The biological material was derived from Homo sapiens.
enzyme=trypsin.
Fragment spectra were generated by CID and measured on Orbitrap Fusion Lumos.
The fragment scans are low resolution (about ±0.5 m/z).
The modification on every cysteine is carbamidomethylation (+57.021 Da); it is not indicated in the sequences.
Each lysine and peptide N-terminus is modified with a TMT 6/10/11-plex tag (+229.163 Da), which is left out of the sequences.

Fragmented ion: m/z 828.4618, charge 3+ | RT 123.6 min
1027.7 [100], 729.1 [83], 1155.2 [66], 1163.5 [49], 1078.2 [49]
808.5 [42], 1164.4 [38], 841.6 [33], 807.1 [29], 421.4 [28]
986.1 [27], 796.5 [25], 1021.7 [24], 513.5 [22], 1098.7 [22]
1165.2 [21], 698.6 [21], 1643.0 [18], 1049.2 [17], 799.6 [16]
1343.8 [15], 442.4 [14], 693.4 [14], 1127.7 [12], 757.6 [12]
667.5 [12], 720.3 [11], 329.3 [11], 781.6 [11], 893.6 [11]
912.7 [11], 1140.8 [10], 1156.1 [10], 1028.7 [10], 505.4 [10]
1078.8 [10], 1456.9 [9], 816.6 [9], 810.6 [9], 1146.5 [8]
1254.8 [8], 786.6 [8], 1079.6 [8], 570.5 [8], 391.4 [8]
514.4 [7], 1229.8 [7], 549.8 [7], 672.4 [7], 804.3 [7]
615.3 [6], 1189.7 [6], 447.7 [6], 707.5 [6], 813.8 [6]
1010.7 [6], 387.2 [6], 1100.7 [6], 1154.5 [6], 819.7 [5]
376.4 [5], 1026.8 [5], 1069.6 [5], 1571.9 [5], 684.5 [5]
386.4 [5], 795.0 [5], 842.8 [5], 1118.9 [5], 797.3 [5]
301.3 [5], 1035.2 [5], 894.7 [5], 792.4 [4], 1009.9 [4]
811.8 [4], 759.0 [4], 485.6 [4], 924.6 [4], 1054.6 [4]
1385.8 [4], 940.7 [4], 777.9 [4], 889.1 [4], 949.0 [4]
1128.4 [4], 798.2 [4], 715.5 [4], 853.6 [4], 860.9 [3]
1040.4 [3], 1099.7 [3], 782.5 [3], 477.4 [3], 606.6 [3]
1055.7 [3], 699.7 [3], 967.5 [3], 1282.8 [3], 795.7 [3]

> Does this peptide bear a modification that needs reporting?
No.

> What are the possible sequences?
  VLAGQTLDINMAGEPKPDR | 99%

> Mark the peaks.
1027.7 → y7+ or b8+
729.1 → y11++ or b12++
1155.2 → b18++
1078.2 → y18++
841.6 → y5+
421.4 → y5++
986.1 → y16++
1021.7 → y17++
513.5 → b3+
1098.7 → y8+
698.6 → b5+
1643.0 → b14+
1049.2 → b16++
799.6 → b6+
1343.8 → y10+
442.4 → b2+
693.4 → b11++
757.6 → b13++
329.3 → b1+
781.6 → b6-H2O+
893.6 → y14++
912.7 → b7+
1140.8 → b9+
1456.9 → y11+ or b12+
1254.8 → b10+
786.6 → y12++
570.5 → b4+
1229.8 → y9+
672.4 → y10++
615.3 → y9++
387.2 → y3+
1571.9 → y12+
684.5 → b11-H2O++
842.8 → y5+ isotope
301.3 → a1+
1385.8 → b11+
1099.7 → y8+ isotope
699.7 → b5+ isotope

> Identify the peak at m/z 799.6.
Identity of m/z 799.6: b6+ - the first 6 residues (VLAGQT), charge 1+.

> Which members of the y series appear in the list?
y3, y5, y8, y9, y10, y12, y14, y16, y17 and y18.